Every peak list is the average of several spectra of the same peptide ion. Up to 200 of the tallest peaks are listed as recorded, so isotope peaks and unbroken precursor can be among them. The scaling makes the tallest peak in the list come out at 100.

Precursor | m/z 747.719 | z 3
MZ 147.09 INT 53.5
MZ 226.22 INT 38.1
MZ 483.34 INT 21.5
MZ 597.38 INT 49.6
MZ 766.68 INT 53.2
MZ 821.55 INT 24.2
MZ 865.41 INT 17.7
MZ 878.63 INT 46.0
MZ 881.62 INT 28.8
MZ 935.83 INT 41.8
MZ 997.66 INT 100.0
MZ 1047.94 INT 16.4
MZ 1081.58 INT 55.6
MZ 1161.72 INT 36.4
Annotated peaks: 147.09 [y1], 997.66 [y9], 766.68 [y14(2+)], 597.38 [b5], 1081.58 [b10], 935.83 [b17(2+)], 226.22 [y2-H2O], 483.34 [y4-H2O], 881.62 [y8-NH3], 1047.94 [y19(2+) or b19(2+)]
ID: FPSHQLSNGLYVSGRPEQPK
Probability correct: 90%
Not ruled out: none
Elemental formula: C100H153N29O30; Calculated mass: 2240.1338 Da; Matched intensity: 79%; Bonds covered: 6 of 19; Residues the ladder does not order: F1-Q5, S7-L10, V12-E17, Q18-P19

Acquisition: Sampled organism(s): Zea mays. Method used for fragmentation: HCD. Fragment tolerance: 0.5 m/z.